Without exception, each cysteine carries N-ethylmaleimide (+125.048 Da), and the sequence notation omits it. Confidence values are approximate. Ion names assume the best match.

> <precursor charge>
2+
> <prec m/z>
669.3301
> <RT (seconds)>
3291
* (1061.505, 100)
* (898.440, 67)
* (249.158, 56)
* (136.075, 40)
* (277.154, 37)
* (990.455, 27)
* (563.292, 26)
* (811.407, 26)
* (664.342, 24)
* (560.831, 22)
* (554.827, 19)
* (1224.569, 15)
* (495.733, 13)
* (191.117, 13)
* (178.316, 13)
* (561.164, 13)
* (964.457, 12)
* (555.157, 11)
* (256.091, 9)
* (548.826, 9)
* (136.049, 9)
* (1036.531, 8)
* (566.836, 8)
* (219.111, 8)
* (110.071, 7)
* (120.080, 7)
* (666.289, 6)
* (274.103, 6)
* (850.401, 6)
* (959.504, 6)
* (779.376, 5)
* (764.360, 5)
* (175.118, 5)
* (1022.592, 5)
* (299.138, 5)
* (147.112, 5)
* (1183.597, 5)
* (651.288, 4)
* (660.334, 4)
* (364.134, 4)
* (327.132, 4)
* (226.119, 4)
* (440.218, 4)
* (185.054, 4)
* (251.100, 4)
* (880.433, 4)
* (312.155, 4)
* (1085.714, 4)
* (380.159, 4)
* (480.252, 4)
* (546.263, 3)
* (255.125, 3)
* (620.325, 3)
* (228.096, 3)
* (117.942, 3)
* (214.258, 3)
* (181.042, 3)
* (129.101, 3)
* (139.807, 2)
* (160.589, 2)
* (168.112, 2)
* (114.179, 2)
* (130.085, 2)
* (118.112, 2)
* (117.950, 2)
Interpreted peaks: 175.118 (y1 +R); 563.292 (y4 +PQY); 664.342 (y5 +T); 811.407 (y6 +F); 898.440 (y7 +S); 1061.505 (y8 +Y); 1224.569 (y9 +Y); 277.154 (b2 +IY); 440.218 (b3 +Y); 546.263 (y4-NH3); 880.433 (y7-H2O); 249.158 (a2); 226.119 (internal-PQ); 251.100 (internal-YS); 299.138 (internal-YY-CO); 327.132 (internal-YY); 120.080 (imm(F)); 136.075 (imm(Y))
Sequence: IYYSFTPQYR
Confidence in the match: secure
PTMs: none
Elemental formula: C65H88N14O17
Theoretical neutral mass: 1336.6452 Da
Error: +0.3 ppm
Matched intensity: 58%
Bond coverage: 7 of 9
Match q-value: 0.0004
Observed mass: 1336.646 Da

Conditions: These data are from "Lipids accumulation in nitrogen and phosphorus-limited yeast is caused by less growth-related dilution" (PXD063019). The study covers Yarrowia lipolytica and Rhodotorula toruloides. Cleavage enzyme: trypsin. Precursors were fragmented using HCD.